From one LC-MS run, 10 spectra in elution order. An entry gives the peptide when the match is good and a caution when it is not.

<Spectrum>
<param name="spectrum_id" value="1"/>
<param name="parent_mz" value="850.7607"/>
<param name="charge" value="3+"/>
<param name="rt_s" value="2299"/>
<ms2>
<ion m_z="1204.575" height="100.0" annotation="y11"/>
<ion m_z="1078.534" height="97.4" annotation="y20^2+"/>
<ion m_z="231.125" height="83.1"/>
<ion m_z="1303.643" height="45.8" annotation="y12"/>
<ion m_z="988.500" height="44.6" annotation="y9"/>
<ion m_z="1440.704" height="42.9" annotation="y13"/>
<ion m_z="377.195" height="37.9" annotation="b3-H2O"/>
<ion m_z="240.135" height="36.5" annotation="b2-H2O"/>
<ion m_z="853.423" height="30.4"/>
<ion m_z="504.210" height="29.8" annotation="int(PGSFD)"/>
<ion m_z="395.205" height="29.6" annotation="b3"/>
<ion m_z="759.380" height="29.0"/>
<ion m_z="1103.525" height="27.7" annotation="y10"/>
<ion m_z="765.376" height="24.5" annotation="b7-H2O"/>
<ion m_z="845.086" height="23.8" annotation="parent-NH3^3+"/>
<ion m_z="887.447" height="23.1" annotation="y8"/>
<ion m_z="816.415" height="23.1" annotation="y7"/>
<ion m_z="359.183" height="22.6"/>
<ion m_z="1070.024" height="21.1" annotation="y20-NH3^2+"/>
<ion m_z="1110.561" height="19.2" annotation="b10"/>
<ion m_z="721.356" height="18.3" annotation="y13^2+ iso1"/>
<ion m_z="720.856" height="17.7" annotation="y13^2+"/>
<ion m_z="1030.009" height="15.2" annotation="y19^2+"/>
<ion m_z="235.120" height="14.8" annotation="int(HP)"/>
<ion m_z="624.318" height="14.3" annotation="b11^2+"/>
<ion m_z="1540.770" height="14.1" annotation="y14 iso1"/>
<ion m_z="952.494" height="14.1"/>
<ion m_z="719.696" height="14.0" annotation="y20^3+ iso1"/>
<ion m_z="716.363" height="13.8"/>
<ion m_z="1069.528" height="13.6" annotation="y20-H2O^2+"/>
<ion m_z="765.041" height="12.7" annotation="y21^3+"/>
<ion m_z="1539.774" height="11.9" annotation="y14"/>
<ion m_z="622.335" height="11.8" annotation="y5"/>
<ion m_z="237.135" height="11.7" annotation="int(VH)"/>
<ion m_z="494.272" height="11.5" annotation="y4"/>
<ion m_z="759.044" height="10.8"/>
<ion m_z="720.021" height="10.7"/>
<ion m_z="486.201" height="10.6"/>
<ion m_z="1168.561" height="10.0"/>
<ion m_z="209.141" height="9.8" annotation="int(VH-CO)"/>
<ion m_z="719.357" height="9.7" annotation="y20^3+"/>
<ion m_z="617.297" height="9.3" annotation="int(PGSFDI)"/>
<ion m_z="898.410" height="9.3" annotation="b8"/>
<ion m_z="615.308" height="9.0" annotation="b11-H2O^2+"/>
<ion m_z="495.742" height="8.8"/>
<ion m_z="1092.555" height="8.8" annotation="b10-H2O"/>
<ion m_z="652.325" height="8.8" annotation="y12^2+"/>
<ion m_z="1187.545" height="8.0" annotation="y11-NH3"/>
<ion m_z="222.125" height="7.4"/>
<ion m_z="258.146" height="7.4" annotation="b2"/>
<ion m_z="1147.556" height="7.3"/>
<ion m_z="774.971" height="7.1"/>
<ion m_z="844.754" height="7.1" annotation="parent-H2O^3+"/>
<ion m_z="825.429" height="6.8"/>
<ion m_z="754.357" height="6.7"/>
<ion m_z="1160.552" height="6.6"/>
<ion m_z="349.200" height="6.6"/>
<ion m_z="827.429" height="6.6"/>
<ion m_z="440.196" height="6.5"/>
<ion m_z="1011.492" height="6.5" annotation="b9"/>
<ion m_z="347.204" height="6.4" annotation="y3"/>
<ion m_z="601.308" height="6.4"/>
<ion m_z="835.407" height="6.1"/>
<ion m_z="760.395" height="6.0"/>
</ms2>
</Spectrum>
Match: EKHPGSFDIVHVTDTAGHQFATR (confidence 0.99)
Molecular formula: C112H168N34O35 | Precursor error: +7.5 ppm | Intensity explained: 74% | Bonds covered: 15 of 22 | Taxon: Dictyostelium discoideum

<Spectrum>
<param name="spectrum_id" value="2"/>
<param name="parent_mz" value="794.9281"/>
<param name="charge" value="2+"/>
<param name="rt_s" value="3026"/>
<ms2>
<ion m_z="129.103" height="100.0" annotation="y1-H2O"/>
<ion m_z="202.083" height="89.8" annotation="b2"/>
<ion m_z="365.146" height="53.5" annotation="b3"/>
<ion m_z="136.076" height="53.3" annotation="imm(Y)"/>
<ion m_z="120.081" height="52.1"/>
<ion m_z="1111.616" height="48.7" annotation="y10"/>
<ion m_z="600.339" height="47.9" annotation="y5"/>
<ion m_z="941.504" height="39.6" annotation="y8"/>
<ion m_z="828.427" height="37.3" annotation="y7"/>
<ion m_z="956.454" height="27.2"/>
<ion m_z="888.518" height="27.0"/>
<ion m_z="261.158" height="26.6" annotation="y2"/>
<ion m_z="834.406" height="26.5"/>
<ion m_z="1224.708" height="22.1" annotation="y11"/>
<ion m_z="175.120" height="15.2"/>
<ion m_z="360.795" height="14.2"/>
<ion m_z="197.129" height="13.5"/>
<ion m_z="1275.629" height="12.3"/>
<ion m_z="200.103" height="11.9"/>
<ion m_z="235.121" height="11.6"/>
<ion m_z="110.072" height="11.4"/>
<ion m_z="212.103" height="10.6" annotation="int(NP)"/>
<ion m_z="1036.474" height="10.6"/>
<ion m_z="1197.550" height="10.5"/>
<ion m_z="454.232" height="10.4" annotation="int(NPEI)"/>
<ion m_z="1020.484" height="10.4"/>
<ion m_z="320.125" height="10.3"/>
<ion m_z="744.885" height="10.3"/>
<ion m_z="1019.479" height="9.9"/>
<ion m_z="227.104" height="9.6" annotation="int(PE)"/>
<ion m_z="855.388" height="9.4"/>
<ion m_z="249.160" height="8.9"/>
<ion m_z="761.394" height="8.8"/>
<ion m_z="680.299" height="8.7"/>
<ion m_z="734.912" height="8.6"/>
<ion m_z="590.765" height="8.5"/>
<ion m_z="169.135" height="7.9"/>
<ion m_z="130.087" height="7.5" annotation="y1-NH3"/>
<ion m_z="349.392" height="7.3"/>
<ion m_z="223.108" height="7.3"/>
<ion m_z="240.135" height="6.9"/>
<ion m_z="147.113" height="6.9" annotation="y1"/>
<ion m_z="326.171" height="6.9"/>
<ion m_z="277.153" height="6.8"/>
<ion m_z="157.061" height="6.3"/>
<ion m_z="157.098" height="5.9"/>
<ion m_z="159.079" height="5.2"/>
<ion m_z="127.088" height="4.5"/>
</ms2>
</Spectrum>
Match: SNYLGLINNPEINK (confidence 0.99)
Molecular formula: C70H113N19O23 | Precursor error: +10.0 ppm | Intensity explained: 58% | Bonds covered: 8 of 13 | Taxon: Dictyostelium discoideum

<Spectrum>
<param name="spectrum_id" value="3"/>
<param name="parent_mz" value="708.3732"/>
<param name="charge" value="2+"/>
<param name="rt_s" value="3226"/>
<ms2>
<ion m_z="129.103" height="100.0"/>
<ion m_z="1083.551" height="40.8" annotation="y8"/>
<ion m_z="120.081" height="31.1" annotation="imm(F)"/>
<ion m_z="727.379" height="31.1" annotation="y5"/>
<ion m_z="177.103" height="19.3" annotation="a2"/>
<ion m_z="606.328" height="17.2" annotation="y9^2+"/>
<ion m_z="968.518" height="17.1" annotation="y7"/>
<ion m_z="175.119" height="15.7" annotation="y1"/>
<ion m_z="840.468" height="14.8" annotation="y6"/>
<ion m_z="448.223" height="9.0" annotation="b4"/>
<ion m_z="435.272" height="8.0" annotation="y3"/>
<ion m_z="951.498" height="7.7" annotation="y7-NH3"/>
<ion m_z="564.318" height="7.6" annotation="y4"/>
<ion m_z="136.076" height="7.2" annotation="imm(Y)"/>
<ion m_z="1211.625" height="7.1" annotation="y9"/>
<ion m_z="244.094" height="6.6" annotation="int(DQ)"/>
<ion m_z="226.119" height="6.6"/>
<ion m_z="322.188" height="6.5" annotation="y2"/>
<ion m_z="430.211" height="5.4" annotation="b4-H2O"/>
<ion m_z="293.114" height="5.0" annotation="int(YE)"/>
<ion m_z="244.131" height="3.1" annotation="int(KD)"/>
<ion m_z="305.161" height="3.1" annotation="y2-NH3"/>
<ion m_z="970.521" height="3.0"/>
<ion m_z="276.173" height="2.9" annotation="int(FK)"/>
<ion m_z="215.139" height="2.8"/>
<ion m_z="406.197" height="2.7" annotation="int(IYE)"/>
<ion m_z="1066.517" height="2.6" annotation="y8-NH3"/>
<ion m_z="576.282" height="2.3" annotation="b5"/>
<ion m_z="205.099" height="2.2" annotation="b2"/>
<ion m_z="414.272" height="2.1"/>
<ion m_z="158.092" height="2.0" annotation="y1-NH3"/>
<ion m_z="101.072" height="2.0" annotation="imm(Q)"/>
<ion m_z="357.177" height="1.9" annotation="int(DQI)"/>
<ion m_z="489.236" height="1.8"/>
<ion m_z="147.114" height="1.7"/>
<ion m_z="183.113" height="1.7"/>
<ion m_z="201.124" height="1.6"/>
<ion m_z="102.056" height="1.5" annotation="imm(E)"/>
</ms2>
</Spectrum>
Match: GFKDQIYEIFR (confidence 0.99)
Molecular formula: C67H98N16O18 | Precursor error: +5.2 ppm | Intensity explained: 70% | Bonds covered: 9 of 10 | Taxon: Dictyostelium discoideum

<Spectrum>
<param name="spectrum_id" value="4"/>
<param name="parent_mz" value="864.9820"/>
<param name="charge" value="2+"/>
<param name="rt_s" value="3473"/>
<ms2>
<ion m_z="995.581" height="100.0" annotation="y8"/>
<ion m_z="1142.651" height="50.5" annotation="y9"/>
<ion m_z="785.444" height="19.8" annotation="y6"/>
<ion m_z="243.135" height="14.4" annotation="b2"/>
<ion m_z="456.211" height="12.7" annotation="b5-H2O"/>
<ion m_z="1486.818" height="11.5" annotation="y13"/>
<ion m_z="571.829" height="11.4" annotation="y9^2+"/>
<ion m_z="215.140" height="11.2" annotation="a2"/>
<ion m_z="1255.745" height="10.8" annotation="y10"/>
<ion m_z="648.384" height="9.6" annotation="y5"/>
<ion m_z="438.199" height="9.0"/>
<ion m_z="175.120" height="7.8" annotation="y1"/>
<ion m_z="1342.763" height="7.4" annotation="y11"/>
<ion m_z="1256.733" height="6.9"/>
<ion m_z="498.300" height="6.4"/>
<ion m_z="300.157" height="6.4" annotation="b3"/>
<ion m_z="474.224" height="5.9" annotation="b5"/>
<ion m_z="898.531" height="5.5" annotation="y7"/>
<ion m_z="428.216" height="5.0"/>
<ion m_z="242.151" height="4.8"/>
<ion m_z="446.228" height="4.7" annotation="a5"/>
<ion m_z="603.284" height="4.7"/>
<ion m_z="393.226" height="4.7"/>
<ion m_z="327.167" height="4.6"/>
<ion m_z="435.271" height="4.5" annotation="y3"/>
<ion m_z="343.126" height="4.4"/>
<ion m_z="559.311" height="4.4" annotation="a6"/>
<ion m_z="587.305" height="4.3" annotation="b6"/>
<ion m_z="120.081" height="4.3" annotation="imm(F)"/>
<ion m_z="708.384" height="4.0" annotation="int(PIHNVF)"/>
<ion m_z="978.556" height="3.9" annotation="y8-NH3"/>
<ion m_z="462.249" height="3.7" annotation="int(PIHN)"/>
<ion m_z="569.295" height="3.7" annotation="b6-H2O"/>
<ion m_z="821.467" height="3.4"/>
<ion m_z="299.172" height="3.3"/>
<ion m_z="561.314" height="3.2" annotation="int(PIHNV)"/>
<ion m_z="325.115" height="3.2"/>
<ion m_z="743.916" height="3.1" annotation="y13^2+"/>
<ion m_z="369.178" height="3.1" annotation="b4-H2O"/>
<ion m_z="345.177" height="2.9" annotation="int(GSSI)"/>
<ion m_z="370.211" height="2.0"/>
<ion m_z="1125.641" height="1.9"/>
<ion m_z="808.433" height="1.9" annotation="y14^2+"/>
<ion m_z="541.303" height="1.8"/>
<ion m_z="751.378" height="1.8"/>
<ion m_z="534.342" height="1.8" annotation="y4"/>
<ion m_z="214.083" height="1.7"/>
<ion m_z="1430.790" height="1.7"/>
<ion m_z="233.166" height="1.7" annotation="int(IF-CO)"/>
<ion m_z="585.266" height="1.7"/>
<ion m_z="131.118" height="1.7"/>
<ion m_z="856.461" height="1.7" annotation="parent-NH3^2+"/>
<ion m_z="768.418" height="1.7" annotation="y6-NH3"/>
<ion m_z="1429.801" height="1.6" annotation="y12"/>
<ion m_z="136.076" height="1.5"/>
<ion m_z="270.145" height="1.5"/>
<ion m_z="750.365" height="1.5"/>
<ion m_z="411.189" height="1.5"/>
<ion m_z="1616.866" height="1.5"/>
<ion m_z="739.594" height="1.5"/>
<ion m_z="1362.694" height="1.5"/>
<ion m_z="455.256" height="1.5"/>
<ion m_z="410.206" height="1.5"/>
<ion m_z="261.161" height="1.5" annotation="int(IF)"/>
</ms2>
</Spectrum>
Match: IEGSSIFPIHNVFIR (confidence 0.99)
Molecular formula: C81H125N21O21 | Precursor error: +7.8 ppm | Intensity explained: 80% | Bonds covered: 13 of 14 | Taxon: Dictyostelium discoideum

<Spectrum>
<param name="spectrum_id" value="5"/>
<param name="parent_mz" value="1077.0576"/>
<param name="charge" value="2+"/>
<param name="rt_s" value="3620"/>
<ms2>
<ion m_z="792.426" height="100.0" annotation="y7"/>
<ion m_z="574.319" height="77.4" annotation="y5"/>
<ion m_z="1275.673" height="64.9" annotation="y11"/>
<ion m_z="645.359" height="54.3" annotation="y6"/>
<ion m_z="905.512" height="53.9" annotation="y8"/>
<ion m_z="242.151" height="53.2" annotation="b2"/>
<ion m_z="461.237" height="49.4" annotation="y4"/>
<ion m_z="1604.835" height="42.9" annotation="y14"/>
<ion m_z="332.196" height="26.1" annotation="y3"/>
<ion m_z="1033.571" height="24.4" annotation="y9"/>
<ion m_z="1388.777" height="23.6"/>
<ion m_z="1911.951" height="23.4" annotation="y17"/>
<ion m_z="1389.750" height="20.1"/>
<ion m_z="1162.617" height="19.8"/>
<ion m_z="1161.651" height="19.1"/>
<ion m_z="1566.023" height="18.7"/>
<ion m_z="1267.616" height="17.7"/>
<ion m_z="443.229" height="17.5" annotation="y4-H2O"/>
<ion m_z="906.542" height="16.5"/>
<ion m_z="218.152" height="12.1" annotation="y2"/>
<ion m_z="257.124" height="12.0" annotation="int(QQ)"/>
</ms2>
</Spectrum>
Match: LQGSYDTLNQQIFALENAK (confidence 0.99)
Molecular formula: C95H149N25O32 | Precursor error: +9.6 ppm | Intensity explained: 82% | Bonds covered: 11 of 18 | Taxon: Dictyostelium discoideum

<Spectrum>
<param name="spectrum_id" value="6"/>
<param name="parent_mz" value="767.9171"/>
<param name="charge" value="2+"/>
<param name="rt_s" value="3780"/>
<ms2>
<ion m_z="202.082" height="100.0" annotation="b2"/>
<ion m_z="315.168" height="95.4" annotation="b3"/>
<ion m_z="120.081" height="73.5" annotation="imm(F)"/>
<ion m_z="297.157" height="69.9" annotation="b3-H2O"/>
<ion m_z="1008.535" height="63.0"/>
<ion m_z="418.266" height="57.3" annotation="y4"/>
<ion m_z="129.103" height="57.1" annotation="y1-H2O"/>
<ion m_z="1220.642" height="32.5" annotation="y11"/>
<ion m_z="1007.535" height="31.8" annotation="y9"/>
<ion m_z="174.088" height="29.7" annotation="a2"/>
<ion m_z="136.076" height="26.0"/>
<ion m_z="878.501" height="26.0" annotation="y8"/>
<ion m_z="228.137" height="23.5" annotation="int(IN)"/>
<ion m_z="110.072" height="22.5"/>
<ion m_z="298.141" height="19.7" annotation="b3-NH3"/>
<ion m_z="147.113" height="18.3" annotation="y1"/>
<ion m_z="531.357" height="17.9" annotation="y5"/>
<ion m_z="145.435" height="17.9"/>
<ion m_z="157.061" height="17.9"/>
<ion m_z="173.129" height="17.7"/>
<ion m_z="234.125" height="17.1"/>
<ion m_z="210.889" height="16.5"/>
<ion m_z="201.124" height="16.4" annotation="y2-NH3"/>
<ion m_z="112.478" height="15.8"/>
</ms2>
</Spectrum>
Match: NSINVEEAFISLAK (confidence 0.99)
Molecular formula: C68H111N17O23 | Precursor error: +10.3 ppm | Intensity explained: 76% | Bonds covered: 7 of 13 | Taxon: Dictyostelium discoideum

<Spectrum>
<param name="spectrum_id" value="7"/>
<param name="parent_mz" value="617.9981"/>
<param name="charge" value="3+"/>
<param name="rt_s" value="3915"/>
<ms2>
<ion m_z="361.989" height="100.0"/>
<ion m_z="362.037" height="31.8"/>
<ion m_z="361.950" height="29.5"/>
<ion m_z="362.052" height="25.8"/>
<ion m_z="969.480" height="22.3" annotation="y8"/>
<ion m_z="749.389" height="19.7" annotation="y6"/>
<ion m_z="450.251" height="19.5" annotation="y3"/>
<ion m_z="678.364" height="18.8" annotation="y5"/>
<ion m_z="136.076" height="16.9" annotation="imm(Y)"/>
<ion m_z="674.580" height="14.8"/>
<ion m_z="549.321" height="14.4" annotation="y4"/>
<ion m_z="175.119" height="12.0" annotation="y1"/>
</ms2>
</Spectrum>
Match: IQEGIASLAGYAEVFQR (confidence 0.90)
Molecular formula: C83H130N22O26 | Precursor error: +10.7 ppm | Intensity explained: 38% | Bonds covered: 6 of 16 | Taxon: Dictyostelium discoideum

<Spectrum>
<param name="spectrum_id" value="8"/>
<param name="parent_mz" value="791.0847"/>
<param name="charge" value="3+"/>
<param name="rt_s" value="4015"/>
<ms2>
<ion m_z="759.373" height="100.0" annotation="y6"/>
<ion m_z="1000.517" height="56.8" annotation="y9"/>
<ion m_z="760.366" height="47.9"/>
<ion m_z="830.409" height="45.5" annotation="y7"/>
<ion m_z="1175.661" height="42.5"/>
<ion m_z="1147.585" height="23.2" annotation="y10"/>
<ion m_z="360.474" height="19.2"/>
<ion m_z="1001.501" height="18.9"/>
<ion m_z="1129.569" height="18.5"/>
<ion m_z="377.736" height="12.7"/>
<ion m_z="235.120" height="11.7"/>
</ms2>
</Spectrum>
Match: LANTASPSNVLGVFGLAPQTEER (confidence 0.60) or anything else (confidence 0.40)

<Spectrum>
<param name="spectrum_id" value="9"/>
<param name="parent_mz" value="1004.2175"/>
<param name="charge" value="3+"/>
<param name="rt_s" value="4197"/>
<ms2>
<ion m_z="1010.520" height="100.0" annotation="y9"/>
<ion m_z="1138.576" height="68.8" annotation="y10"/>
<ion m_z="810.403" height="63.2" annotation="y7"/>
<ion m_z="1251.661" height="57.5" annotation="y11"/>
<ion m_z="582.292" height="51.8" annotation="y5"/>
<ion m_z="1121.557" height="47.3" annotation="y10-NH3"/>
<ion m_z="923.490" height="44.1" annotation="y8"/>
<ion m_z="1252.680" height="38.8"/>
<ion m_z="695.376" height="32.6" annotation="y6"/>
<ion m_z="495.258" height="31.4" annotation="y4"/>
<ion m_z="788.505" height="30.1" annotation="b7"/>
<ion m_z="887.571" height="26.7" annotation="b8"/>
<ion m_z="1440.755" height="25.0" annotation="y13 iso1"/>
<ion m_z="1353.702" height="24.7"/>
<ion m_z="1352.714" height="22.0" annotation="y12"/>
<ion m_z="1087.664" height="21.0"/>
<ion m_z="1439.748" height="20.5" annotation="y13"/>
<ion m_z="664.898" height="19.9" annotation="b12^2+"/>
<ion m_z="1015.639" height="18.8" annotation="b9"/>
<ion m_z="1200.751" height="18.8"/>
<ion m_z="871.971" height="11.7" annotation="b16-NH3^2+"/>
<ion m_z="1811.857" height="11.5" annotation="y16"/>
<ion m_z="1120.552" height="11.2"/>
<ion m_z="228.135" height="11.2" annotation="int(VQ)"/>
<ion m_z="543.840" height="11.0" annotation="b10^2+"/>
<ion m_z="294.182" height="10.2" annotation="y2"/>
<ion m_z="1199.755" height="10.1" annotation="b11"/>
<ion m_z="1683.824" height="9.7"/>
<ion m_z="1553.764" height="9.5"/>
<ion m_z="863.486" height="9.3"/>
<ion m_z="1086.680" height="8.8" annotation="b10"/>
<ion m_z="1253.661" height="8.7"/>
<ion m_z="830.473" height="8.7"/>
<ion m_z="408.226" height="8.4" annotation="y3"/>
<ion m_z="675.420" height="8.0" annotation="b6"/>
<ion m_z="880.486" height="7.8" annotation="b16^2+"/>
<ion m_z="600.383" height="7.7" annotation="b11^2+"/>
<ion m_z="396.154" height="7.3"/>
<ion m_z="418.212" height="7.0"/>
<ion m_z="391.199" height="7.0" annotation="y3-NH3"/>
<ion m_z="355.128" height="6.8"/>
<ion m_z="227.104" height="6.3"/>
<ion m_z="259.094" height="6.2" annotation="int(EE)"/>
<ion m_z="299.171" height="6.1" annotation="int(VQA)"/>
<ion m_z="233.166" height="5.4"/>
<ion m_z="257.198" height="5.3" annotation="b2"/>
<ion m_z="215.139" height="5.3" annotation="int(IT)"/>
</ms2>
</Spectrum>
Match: KKGITFIVQALEENSTLQSIDLSSNFK (confidence 0.99)
Molecular formula: C134H220N34O44 | Precursor error: +9.4 ppm | Intensity explained: 80% | Bonds covered: 20 of 26 | Taxon: Dictyostelium discoideum

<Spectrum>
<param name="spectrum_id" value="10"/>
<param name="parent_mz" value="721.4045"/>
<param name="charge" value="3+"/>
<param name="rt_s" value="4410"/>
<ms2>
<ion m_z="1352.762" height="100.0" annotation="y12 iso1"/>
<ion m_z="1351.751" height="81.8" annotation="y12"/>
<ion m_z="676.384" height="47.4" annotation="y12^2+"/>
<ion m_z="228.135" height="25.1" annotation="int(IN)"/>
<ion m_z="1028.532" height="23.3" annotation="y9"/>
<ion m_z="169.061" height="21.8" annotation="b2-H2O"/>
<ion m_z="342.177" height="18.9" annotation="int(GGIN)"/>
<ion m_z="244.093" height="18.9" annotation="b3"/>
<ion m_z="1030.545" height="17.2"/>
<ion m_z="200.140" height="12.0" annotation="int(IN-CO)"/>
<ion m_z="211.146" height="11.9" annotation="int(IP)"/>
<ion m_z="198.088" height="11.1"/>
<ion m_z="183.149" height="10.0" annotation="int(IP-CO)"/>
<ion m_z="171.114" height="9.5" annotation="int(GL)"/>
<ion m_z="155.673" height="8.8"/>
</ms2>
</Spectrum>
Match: EGGLGGINIPLLSDLTHQISK (confidence 0.60) or anything else (confidence 0.40)

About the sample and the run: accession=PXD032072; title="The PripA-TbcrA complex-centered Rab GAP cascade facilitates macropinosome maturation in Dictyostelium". Sample: Dictyostelium discoideum. Digestion: trypsin. Fragmentation was carried out by HCD, with Q Exactive as the instrument.